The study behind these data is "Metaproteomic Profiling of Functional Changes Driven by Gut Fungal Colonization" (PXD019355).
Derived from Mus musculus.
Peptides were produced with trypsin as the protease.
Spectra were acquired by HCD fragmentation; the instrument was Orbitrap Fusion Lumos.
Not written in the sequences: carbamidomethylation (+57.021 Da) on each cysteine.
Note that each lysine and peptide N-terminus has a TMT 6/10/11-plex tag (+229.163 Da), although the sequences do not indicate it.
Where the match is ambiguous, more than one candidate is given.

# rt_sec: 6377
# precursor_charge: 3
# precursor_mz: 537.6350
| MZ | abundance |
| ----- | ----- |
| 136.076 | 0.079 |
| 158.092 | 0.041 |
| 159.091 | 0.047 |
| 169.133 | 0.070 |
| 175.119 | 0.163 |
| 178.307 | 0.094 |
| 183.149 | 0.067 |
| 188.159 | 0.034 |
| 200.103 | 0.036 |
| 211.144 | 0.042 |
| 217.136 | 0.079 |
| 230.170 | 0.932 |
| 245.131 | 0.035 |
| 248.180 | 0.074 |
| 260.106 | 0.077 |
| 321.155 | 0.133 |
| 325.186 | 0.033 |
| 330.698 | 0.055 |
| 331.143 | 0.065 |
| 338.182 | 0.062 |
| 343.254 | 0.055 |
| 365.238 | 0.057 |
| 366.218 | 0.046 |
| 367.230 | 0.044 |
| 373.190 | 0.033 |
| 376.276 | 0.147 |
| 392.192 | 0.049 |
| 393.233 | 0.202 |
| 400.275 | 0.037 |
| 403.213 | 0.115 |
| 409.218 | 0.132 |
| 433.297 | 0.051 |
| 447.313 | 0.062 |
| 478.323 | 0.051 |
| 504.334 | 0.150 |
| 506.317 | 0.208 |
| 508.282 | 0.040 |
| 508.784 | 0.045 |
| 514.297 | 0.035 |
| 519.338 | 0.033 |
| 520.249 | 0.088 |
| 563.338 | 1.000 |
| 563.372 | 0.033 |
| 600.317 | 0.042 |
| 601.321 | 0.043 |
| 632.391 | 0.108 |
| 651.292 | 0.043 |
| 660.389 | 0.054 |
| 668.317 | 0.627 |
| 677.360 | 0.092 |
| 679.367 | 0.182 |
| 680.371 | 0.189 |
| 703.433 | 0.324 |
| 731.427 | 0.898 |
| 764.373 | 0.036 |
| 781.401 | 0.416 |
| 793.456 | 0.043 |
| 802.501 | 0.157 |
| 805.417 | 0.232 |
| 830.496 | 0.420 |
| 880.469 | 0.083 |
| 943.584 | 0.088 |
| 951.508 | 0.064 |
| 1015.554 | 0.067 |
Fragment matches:
175.119  y1
338.182  y2
409.218  y3
668.317  y5
781.401  y6
880.469  y7
951.508  y8
393.233  b1
506.317  b2
563.338  b3
660.389  b4
731.427  b5
830.496  b6
943.584  b7
158.092  y1-NH3
321.155  y2-NH3
392.192  y3-NH3
520.249  y4-NH3
651.292  y5-NH3
764.373  y6-NH3
601.321  y11-NH3^2
365.238  a1
478.323  a2
703.433  a5
802.501  a6
200.103  internal QA
217.136  internal LM-CO
245.131  internal LM
260.106  internal MQ
325.186  internal GPAV
331.143  internal MQA
373.190  internal LMQ
136.076  imm Y
230.170  cleaved tag
Sequences that fit:
* YLGPAVLMQAYR, 0.99
Chemical formula: C72[13C]4H120N17[15N]O18S
Precursor mass error: -1.3 ppm
Backbone bonds with an ion: 10 of 11
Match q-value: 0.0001
Protein's organism: Mus musculus
Precursor neutral mass: 1609.883 Da
Order not shown by the fragments: M8-Q9